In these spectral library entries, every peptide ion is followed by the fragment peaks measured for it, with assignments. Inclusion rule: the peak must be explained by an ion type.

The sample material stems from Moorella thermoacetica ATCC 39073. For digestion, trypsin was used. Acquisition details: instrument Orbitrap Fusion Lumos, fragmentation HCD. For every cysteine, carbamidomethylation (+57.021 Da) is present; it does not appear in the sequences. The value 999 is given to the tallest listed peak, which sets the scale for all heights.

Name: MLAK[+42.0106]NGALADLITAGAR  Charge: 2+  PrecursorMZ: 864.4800
moz = 126.092 | intensity = 334 | ann = imm(K(ac)-NH3)
moz = 143.118 | intensity = 174 | ann = imm(K(ac))
moz = 175.119 | intensity = 273 | ann = y1
moz = 217.138 | intensity = 285 | ann = a2
moz = 242.150 | intensity = 208 | ann = internal AK[+42.0106]
moz = 245.132 | intensity = 265 | ann = b2
moz = 285.157 | intensity = 121 | ann = internal K[+42.0106]N
moz = 303.179 | intensity = 101 | ann = y3
moz = 316.170 | intensity = 79 | ann = b3
moz = 356.195 | intensity = 105 | ann = internal AK[+42.0106]N
moz = 374.216 | intensity = 78 | ann = y4
moz = 475.265 | intensity = 175 | ann = y5
moz = 486.273 | intensity = 79 | ann = b4
moz = 588.339 | intensity = 131 | ann = y6
moz = 640.315 | intensity = 84 | ann = b6-NH3
moz = 701.431 | intensity = 339 | ann = y7
moz = 816.456 | intensity = 261 | ann = y8
moz = 887.496 | intensity = 640 | ann = y9
moz = 1000.578 | intensity = 526 | ann = y10
moz = 1071.622 | intensity = 280 | ann = y11
moz = 1128.641 | intensity = 590 | ann = y12
moz = 1225.661 | intensity = 118 | ann = y13-NH3
moz = 1242.680 | intensity = 999 | ann = y13
moz = 1412.799 | intensity = 157 | ann = y14
moz = 1483.827 | intensity = 140 | ann = y15
ID confidence: 90%

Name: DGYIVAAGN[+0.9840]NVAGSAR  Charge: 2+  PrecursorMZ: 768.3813
moz = 136.076 | intensity = 776 | ann = imm(Y)
moz = 175.119 | intensity = 156 | ann = y1
moz = 185.165 | intensity = 128 | ann = internal IV-CO
moz = 213.160 | intensity = 131 | ann = internal IV
moz = 308.124 | intensity = 59 | ann = a3
moz = 334.176 | intensity = 60 | ann = internal GYI
moz = 336.119 | intensity = 839 | ann = b3
moz = 390.212 | intensity = 70 | ann = y4
moz = 449.203 | intensity = 263 | ann = b4
moz = 674.359 | intensity = 558 | ann = y7
moz = 789.385 | intensity = 160 | ann = y8
moz = 846.407 | intensity = 676 | ann = y9
moz = 917.443 | intensity = 542 | ann = y10
moz = 988.481 | intensity = 999 | ann = y11
moz = 1087.550 | intensity = 630 | ann = y12
moz = 1200.636 | intensity = 80 | ann = y13
moz = 1203.575 | intensity = 183 | ann = b13
ID confidence: 98%

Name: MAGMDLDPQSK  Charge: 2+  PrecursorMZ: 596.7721
moz = 129.102 | intensity = 182 | ann = y1-H2O
moz = 147.113 | intensity = 183 | ann = y1
moz = 175.090 | intensity = 440 | ann = a2
moz = 203.085 | intensity = 237 | ann = b2
moz = 234.146 | intensity = 105 | ann = y2
moz = 260.107 | intensity = 330 | ann = b3
moz = 459.256 | intensity = 999 | ann = y4
moz = 574.284 | intensity = 184 | ann = y5
moz = 687.369 | intensity = 163 | ann = y6
moz = 802.396 | intensity = 403 | ann = y7
moz = 990.456 | intensity = 504 | ann = y9
moz = 1061.492 | intensity = 262 | ann = y10
ID confidence: 99%